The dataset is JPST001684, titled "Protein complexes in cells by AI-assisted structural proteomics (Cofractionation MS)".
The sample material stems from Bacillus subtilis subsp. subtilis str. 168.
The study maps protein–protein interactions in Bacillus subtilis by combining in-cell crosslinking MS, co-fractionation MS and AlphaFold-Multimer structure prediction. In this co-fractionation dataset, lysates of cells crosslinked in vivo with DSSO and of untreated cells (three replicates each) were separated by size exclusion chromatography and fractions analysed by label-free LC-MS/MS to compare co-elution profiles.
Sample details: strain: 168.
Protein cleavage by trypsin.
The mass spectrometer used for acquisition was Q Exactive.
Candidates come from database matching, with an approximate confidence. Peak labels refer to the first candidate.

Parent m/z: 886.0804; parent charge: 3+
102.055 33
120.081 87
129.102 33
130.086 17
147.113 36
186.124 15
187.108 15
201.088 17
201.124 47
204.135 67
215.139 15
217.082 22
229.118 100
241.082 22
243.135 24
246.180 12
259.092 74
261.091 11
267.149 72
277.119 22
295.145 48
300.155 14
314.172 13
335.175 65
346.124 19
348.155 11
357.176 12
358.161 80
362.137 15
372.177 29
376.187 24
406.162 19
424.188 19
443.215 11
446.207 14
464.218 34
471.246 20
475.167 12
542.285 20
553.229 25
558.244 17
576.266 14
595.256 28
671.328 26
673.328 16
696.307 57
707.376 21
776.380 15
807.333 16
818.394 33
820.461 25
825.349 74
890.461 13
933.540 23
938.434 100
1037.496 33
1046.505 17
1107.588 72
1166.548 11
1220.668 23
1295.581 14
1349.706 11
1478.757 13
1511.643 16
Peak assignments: y1 at 147.113, y2 at 204.135, y3 at 335.175, y4 at 464.218, y5 at 595.256, y6 at 696.307, y7 at 825.349, y8 at 938.434, y9 at 1037.496, y10 at 1166.548, y11 at 1295.581, b2 at 229.118, b3 at 358.161, b4 at 471.246, b5 at 542.285, b6 at 671.328, b7 at 818.394, b9 at 1046.505, y1-H2O at 129.102, y1-NH3 at 130.086, y2-H2O at 186.124, y2-NH3 at 187.108, y4-H2O at 446.207, y7-H2O at 807.333, a2 at 201.124, internal AE at 201.088, internal EI-CO at 215.139, internal SE at 217.082, internal EE-H2O at 241.082, internal EI at 243.135, internal EE at 259.092, internal ME at 261.091, internal EF at 277.119, internal EIA at 314.172, internal SEE at 346.124, internal AEF at 348.155, internal ETM at 362.137, internal EEI at 372.177, internal FLD at 376.187, internal EEIA at 443.215, internal SEEE at 475.167, E immonium at 102.055, F immonium at 120.081
Sequence: VEEIAEFLDVSEEEVLETMEMGK
P(correct): 99%
Molecular formula: C114H182N24O44S2
Precursor error: +0.4 ppm
Cleavages seen: 18 of 22
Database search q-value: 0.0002
From protein: RNA polymerase sigma-B factor (sigB, P06574)
Location: 135-157
Organism: Bacillus subtilis